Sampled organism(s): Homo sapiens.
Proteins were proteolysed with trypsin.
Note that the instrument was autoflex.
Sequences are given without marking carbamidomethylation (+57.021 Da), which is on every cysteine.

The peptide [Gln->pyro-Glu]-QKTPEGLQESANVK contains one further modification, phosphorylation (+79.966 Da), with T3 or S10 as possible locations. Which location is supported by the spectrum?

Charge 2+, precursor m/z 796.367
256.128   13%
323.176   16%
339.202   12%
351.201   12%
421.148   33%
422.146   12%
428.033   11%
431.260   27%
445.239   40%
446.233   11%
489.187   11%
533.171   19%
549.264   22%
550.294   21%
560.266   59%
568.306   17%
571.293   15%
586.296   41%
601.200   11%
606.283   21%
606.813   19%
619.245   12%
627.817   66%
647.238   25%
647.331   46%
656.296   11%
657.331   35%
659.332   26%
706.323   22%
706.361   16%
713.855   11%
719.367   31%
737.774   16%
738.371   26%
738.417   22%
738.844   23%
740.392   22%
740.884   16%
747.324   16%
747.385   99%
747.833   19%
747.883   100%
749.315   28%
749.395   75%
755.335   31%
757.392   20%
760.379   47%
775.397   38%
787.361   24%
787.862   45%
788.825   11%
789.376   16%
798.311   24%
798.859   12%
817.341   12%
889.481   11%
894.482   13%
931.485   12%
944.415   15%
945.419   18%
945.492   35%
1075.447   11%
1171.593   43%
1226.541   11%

A modification at T3 accounts for y11(2+) at 586.296, y6 at 647.331 and y11 at 1171.593, whereas one at S10 does not. Answer: T3 ([Gln->pyro-Glu]-QKT[Phospho]PEGLQESANVK).

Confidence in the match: 0.99
Labelled peaks: 747.883 = parent-H3PO4(2+) M+1, 747.385 = parent-H3PO4(2+), 627.817 = y12-H3PO4(2+), 647.331 = y6, 787.862 = parent-NH3(2+), 1171.593 = y11, 586.296 = y11(2+), 775.397 = y7, 945.492 = y9, 421.148 = b3, 719.367 = b7-H3PO4, 431.260 = y4, 647.238 = b5, 787.361 = parent-H2O(2+), 549.264 = b5-H3PO4, 606.283 = b6-H3PO4, 757.392 = y7-H2O, 945.419 = b8, 323.176 = b3-H3PO4, 619.245 = a5, 817.341 = b7